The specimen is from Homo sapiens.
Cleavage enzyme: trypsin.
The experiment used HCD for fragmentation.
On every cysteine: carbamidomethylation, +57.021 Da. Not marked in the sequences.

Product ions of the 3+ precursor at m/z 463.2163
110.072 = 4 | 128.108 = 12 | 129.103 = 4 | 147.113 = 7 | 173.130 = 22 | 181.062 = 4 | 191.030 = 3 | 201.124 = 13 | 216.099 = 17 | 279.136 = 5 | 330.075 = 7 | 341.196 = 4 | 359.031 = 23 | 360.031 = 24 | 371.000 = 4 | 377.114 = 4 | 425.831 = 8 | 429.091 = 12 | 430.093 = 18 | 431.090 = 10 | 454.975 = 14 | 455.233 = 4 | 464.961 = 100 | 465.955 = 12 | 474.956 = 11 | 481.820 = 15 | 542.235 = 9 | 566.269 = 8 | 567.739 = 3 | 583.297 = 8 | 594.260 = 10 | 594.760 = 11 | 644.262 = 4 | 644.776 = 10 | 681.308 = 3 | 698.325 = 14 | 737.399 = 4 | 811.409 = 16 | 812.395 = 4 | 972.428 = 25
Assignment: VTSQ(deam)CLDQNGHK
Chance of being right: 0.98
Also possible: none close
PTMs: deamidation on Q4
Molecular formula: C55H90N18O22S
Theoretical neutral mass: 1386.6198 Da
Precursor mass error: +5.2 ppm
Matched intensity: 27%
From protein: Protein kinase C-binding protein NELL1 (NELL1, Q92832)
Location: 690-701
Protein's organism: Homo sapiens
Order not fixed by the main ion series: V1-T2, S3-C5, Q8-N9, G10-H11
Labelled peaks: imm(H) 110.072; y1-H2O+ 129.103; y1+ 147.113; a2+ 173.130; b2+ 201.124; y3+ 341.196; int(SQ(deam)C) 377.114; y9-NH3++ 542.235; y5-NH3+ 566.269; y5+ 583.297; y10++ 594.260; y10++ isotope 594.760; y6+ 698.325; y7+ 811.409